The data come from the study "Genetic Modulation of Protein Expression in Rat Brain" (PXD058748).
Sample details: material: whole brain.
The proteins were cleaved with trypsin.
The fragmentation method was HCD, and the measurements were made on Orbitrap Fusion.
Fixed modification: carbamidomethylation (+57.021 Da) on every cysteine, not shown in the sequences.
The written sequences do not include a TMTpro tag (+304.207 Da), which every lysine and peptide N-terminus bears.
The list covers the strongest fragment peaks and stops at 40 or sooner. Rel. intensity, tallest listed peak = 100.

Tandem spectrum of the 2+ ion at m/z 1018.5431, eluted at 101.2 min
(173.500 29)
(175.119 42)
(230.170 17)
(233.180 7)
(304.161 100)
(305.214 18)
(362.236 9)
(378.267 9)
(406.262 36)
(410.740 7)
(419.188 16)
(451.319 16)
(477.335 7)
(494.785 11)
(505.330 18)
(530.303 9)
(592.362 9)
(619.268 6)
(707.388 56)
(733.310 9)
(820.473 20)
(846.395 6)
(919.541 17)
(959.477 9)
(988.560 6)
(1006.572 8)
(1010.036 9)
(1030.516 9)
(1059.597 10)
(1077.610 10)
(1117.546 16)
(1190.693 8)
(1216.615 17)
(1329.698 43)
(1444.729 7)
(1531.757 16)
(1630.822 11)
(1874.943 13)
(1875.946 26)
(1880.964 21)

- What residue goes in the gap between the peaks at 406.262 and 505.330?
  With a residue mass of 99.068, valine (V) matches the gap of 99.068.

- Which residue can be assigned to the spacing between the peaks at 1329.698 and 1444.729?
  It works out to 115.031, which fits aspartate (D) (residue mass 115.027).

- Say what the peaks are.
    175.119 y1
  304.161 y2
  305.214 intact tag
  378.267 a1
  406.262 b1
  419.188 y3
  477.335 a2
  505.330 b2
  592.362 b3
  619.268 y5
  707.388 b4
  733.310 y6
  820.473 b5
  846.395 y7
  919.541 b6
  959.477 y8
  988.560 b7-18
  1006.572 b7
  1010.036 prec-17^2+
  1030.516 y9
  1059.597 b8-18
  1077.610 b8
  1117.546 y10
  1190.693 b9
  1216.615 y11
  1329.698 y12
  1444.729 y13
  1531.757 y14
  1630.822 y15

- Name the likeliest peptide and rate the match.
  #1 TVSDIVSALLNAEDER, 0.99

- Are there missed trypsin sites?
  Zero.

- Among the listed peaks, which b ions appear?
  b1, b2, b3, b4, b5, b6, b7, b8 and b9.